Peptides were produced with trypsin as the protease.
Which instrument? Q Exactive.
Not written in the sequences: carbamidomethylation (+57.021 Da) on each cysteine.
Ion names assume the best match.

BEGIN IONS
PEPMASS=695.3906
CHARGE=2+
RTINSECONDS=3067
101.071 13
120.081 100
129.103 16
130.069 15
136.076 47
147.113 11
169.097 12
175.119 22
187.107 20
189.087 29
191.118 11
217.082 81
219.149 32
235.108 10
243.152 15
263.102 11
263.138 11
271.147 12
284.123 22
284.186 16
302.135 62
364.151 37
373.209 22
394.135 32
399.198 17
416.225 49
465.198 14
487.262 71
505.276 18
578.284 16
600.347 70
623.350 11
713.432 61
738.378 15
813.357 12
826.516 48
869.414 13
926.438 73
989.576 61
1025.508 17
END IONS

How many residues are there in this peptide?
13 residues long.

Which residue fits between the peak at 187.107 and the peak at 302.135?
The observed gap, 115.028, agrees with the residue mass of aspartate (D), 115.027.

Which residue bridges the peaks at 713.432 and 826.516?
Observed difference: 113.084. Matching residue: leucine or isoleucine (L/I). Residue mass: 113.084.

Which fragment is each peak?
175.119 = y1, 416.225 = y4, 487.262 = y5, 600.347 = y6, 713.432 = y7, 826.516 = y8, 989.576 = y9, 187.107 = b2, 302.135 = b3, 399.198 = y4-NH3, 169.097 = b2-H2O, 284.123 = b3-H2O, 263.138 = internal VY, 465.198 = internal SDVY, 136.076 = imm(Y)

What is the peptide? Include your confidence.
VSDVYLLLAPGSR
Assignment confidence: 99%
Not ruled out: none found

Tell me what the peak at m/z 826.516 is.
Identity of m/z 826.516: y8 - the last 8 residues (LLLAPGSR), charge 1+.

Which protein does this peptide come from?
Lipoprotein (MXAN_5737, Q1D0E9), residues 177 to 189.

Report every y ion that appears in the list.
y1, y4, y5, y6, y7, y8 and y9.

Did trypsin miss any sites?
It has none.